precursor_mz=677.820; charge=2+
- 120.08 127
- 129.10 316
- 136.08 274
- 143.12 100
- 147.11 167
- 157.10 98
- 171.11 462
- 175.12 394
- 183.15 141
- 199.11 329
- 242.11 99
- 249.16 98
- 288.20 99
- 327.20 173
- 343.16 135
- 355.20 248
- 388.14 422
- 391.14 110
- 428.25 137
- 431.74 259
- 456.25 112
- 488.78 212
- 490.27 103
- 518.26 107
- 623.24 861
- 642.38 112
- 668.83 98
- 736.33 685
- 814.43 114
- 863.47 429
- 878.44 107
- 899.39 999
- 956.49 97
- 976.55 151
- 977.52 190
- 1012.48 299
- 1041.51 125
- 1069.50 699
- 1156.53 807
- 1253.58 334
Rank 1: not identified
Observed mass: 1353.625 Da

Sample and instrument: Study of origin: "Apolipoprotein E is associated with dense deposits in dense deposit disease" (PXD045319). Source species: Homo sapiens. Sample conditions: material: laser-microdissected glomeruli (FFPE kidney biopsy). The protease used was trypsin.